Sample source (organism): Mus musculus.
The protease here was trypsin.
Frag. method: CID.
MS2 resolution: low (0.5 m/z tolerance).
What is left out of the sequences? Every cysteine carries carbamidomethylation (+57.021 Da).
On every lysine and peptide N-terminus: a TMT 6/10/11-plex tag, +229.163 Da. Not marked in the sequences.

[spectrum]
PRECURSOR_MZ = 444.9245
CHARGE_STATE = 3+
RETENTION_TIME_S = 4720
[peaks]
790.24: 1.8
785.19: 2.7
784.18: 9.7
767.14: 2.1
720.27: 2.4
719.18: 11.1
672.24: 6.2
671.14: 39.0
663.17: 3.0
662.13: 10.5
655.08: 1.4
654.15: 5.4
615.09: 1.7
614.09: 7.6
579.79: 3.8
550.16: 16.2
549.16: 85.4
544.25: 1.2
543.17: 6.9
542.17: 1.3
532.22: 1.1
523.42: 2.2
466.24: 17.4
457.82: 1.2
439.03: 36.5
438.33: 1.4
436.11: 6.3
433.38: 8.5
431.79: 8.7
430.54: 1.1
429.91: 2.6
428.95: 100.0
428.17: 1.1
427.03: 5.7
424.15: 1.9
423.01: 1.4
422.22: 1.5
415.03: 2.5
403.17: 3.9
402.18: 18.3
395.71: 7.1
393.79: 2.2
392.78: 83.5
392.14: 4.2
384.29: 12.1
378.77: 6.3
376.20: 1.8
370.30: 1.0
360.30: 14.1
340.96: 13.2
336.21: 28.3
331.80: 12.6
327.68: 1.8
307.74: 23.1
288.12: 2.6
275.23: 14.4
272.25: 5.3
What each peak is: 288.12 is y2 +LR, 402.18 is y3 +N, 549.16 is y4 +F, 275.23 is y4++, 662.13 is y5 +L, 331.80 is y5++, 719.18 is y6 +G, 360.30 is y6++, 395.71 is y7++ +A, 428.95 is b2 +QA, 543.17 is b3 +N, 614.09 is b4 +A, 671.14 is b5 +G, 336.21 is b5++, 784.18 is b6 +L, 392.78 is b6++, 466.24 is b7++ +F, 579.79 is b9++ +NL, 439.03 is p-H2O+++, 403.17 is y3 isotope, 429.91 is b2 isotope, 544.25 is b3 isotope, 550.16 is y4 isotope, 615.09 is b4 isotope, 663.17 is y5 isotope, 672.24 is b5 isotope, 720.27 is y6 isotope, 785.19 is b6 isotope
Match: QANAGLFNLR
How sure: 99%
Mods: only the fixed ones
Formula: C56[13C]4H98N17[15N]O16
Theoretical neutral mass: 1331.7513 Da
Mass error: +0.3 ppm
Share of listed intensity explained: 81%
Cleavages seen: 8 of 9
Observed mass: 1331.752 Da
Order not fixed by the main ion series: Q1-A2